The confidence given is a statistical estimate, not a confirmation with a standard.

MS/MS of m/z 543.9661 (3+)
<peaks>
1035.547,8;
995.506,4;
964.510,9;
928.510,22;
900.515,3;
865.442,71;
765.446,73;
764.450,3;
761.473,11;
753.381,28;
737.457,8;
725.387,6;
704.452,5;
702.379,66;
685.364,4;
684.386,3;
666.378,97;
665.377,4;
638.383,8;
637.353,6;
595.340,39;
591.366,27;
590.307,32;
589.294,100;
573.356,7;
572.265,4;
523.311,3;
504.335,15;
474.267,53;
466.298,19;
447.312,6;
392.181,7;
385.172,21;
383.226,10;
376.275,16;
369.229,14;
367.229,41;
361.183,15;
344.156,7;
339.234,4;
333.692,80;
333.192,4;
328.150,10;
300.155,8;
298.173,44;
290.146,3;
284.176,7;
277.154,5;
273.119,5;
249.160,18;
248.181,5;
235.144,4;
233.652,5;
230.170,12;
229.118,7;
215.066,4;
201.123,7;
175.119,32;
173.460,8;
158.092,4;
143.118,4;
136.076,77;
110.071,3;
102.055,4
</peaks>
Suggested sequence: (tmt)-HVEAVYIDIADR
How sure: secure, 99%
Modifications: a TMT 6/10/11-plex tag on the N-terminus
Formula: C70[13C]4H117N18[15N]O22
Precursor mass error: +2.4 ppm
Intensity explained: 78%
Bonds covered: 11 of 11
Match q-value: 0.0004
Protein match: Phosphatidylinositol transfer protein alpha isoform (PITPNA, Q00169)
Position in protein: 135-146
Species: Homo sapiens
Fragment assignments: y5 at 589.294, b4 at 666.378, b4^2+ at 333.692, imm. Y at 136.076, b5 at 765.446, y7 at 865.442, y6 at 702.379, y4 at 474.267, b3^2+ at 298.173, b1 at 367.229, b3 at 595.340, y1 at 175.119, b6 at 928.510, b2 at 466.298, int. YI-CO at 249.160, y3 at 361.183, tag ion at 230.170, b5^2+ at 383.226, y8 at 964.510, a4 at 638.383, int. VEA at 300.155, y9 at 1035.547, int. VE at 229.118, int. VE-CO at 201.123, int. YID at 392.181, y3-NH3 at 344.156, y2-NH3 at 273.119, b2^2+ at 233.652, int. YI at 277.154, imm. E at 102.055, y5-NH3 at 572.265, a1 at 339.234, y1-NH3 at 158.092, a6 at 900.515, y2 at 290.146, imm. H at 110.071

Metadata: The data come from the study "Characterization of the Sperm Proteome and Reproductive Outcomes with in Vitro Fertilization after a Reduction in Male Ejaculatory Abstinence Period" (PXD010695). This sample is of Homo sapiens origin. Conditions of this sample: material: sperm from semen; clinical group: normal. Protein digestion was performed with trypsin. The spectra come from Orbitrap Fusion, and fragmentation was by HCD.